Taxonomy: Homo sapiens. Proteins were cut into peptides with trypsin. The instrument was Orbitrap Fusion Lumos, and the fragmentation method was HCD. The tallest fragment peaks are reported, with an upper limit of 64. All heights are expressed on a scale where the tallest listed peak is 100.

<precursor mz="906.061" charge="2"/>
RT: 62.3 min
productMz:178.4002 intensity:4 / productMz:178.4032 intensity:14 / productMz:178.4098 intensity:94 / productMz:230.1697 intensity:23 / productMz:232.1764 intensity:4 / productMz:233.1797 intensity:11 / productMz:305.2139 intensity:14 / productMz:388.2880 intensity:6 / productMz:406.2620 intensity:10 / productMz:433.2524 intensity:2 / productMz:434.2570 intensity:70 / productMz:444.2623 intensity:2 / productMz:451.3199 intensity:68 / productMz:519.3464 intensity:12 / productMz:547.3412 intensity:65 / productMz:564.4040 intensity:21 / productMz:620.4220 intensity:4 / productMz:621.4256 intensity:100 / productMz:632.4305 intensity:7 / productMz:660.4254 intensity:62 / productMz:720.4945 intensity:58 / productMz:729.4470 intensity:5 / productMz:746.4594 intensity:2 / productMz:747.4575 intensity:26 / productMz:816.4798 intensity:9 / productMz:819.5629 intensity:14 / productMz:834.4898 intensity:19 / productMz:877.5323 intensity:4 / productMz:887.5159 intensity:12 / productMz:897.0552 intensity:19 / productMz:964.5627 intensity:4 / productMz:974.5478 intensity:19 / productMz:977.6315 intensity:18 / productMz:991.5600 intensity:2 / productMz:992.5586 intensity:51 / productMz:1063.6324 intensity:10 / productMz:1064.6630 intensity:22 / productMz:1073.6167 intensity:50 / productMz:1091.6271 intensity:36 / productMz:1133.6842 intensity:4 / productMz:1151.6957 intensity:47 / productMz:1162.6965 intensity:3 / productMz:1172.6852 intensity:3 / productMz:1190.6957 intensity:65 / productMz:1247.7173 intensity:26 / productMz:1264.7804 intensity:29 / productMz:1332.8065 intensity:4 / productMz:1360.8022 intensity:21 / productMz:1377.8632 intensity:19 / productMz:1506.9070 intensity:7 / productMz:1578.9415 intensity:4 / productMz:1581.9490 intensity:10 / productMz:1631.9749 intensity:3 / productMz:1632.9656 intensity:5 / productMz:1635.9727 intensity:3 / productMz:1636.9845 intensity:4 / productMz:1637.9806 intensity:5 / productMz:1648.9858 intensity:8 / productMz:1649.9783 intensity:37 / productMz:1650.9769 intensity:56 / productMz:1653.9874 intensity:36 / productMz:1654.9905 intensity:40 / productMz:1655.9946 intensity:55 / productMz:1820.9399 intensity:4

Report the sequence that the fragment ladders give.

Precursor: m/z 906.061; charge: 2+; neutral mass: 1810.107 Da.

For the y series, read from the C-terminus and start from water plus a proton (19.018):
y1 451.3199: +432.3021 = K(+304.21)
y2 564.4040: +113.0841 = L/I
y3 621.4256: +57.0216 = G
y4 720.4945: +99.0689 = V
y5 819.5629: +99.0684 = V
y7 977.6315: +158.0686 = tentatively A + S, or G + T, order unknown
y8 1064.6630: +87.0315 = S
y9 1151.6957: +87.0327 = S
y10 1264.7804: +113.0847 = L/I
y11 1377.8632: +113.0828 = L/I
Final y -> MH+: 433.25 = E with the terminal +304.21

b series, read from the N-terminus, starting from a proton (1.007):
b1 434.2570: +433.2497 = E with the terminal +304.21
b2 547.3412: +113.0842 = L/I
b3 660.4254: +113.0842 = L/I
b4 747.4575: +87.0321 = S
b5 834.4898: +87.0323 = S
b7 992.5586: +158.0688 = tentatively A + S, or G + T, order unknown
b8 1091.6271: +99.0685 = V
b9 1190.6957: +99.0686 = V
b10 1247.7173: +57.0216 = G
b11 1360.8022: +113.0849 = L/I
MH+ minus water minus the last b ion: 432.30 = K(+304.21)

That gives [+304.2071]-ELLSS{158.0688}VVGLK[+304.2071]; these steps do not settle the rest. I and L are not distinguished.

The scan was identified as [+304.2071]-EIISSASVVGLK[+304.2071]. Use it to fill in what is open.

AS accounts for the 158.0688 gap (calc. 158.069).
Total: 1810.106 Da calculated, 1810.107 Da from the precursor.

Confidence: 99%
Matched peaks: [(305.2139, "whole tag"), (406.2620, "a1"), (434.2570, "b1"), (451.3199, "y1"), (519.3464, "a2"), (547.3412, "b2"), (564.4040, "y2"), (621.4256, "y3"), (632.4305, "a3"), (660.4254, "b3"), (720.4945, "y4"), (729.4470, "b4-H2O"), (747.4575, "b4"), (816.4798, "b5-H2O"), (819.5629, "y5"), (834.4898, "b5"), (887.5159, "b6-H2O"), (897.0552, "parent-H2O²⁺"), (964.5627, "a7"), (974.5478, "b7-H2O"), (977.6315, "y7"), (992.5586, "b7"), (1063.6324, "a8"), (1064.6630, "y8"), (1073.6167, "b8-H2O"), (1091.6271, "b8"), (1133.6842, "y9-H2O"), (1151.6957, "y9"), (1162.6965, "a9"), (1172.6852, "b9-H2O"), (1190.6957, "b9"), (1247.7173, "b10"), (1264.7804, "y10"), (1332.8065, "a11"), (1360.8022, "b11"), (1377.8632, "y11")]